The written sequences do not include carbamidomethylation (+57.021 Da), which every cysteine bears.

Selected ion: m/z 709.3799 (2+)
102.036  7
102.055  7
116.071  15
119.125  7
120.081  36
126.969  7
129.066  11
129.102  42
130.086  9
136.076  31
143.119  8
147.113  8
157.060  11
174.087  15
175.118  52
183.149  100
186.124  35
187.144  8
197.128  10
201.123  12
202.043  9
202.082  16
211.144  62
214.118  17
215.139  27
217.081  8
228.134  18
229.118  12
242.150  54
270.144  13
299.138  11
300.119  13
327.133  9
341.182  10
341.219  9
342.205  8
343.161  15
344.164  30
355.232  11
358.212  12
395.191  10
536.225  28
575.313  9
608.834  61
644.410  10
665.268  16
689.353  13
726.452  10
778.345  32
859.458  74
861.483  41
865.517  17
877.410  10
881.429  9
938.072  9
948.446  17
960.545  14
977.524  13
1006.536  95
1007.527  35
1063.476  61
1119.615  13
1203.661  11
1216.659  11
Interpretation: NSPLFGINTAIDR
Match confidence: 90%
PTMs: none; Monoisotopic mass: 1416.7361 Da; Precursor mass error: +6.4 ppm; Bond coverage: 7 of 12; Source protein: MOSC domain-containing protein (TRIADDRAFT_24819, B3RWG5); Residues: 291-303; Order not fixed by the main ion series: N1-S2, G6-I7, T9-D12
Fragment assignments: 120.08 (immonium F); 174.09 (a2); 175.12 (y1); 202.08 (b2); 299.14 (b3); 358.21 (internal-PLF); 395.19 (b4-NH3); 575.31 (y5); 608.83 (y11^2); 689.35 (y6); 859.46 (y8); 1006.54 (y9); 1119.62 (y10); 1216.66 (y11)
Likely interfering peptide: GALIDAVLESCNR, 2+, precursor 709.36. Ions: 129.07 (b2); 242.15 (b3); 355.23 (b4); 536.23 (y4); 665.27 (y5); 778.35 (y6); 877.41 (y7); 1063.48 (y9)

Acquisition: Material from Trichoplax sp. H2 was analysed. Experimental condition: material: whole animals. Protein cleavage by trypsin. Instrument = Q Exactive; fragmentation = HCD.